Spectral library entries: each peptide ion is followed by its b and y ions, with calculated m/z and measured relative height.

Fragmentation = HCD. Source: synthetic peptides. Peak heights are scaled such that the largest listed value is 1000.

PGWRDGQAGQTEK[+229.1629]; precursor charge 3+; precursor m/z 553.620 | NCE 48
155.081:140 = b2
249.135:20 = b4++
306.648:60 = b5++
335.159:20 = b6++
341.161:50 = b3
376.276:1000 = y1
399.188:110 = b7++
434.707:20 = b8++
463.217:20 = b9++
497.262:70 = b4
505.318:510 = y2
606.366:390 = y3
612.289:70 = b5
669.310:150 = b6
791.446:40 = y5
797.369:140 = b7
862.483:10 = y6
868.406:20 = b8
925.427:60 = b9

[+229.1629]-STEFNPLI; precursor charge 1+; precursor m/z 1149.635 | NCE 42
245.186:40 = y2
317.202:450 = b1
342.239:20 = y3
418.250:420 = b2
547.292:1000 = b3
694.361:220 = b4
808.404:200 = b5
905.457:30 = b6

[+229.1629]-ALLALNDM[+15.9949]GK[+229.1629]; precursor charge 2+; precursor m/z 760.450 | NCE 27
301.207:660 = b1
376.276:160 = y1
414.291:820 = b2
433.297:260 = y2
527.375:1000 = b3
580.333:790 = y3
598.413:830 = b4
695.360:170 = y4
711.497:590 = b5
809.402:520 = y5
825.540:200 = b6
922.487:380 = y6
940.567:780 = b7
993.524:530 = y7
1106.608:310 = y8
1219.692:190 = y9

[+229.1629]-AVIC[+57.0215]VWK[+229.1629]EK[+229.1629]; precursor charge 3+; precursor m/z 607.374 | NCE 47
301.207:1000 = b1
376.276:390 = y1
400.276:850 = b2
431.792:20 = y3++
505.318:280 = y2
513.360:390 = b3
524.831:50 = y4++
574.366:20 = y5++
654.381:30 = y6++
673.390:400 = b4
710.923:30 = y7++
772.459:170 = b5
862.576:60 = y3
958.538:50 = b6
1048.656:50 = y4
1147.724:20 = y5
1307.755:40 = y6

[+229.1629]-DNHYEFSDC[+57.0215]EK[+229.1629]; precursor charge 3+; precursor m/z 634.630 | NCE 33
298.653:440 = b3++
345.197:80 = b1
376.276:340 = y1
380.185:320 = b4++
444.706:1000 = b5++
459.240:190 = b2
505.318:270 = y2
518.240:220 = b6++
561.756:80 = b7++
596.299:590 = b3
619.270:180 = b8++
665.349:360 = y3
759.362:80 = b4
780.376:240 = y4
867.408:420 = y5
888.405:90 = b5
1014.476:240 = y6
1143.519:110 = y7

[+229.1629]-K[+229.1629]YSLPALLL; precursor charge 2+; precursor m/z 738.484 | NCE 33
245.186:50 = y2
475.807:190 = b4++
524.334:50 = b5++
526.360:50 = y5
559.852:660 = b6++
587.428:10 = b1
616.394:1000 = b7++
672.936:440 = b8++
837.523:30 = b3
950.608:100 = b4
1118.697:40 = b6
1231.781:40 = b7

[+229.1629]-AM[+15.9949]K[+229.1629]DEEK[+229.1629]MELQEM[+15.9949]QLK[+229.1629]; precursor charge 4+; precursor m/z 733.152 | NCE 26
376.276:500 = y1
722.718:1000 = b12+++
771.730:500 = b13+++
814.416:500 = b14+++

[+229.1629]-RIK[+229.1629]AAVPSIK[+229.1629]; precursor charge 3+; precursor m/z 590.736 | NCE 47
193.639:20 = b1++
337.226:40 = y4++
376.276:1000 = y1
386.271:290 = b1
428.810:90 = b3++
464.329:250 = b4++
489.360:250 = y2
499.355:130 = b2
499.847:380 = b5++
549.382:150 = b6++
576.392:390 = y3
597.908:50 = b7++
641.424:80 = b8++
673.445:690 = y4
772.513:60 = y5
843.550:40 = y6
927.650:40 = b4
998.688:80 = b5
1097.756:60 = b6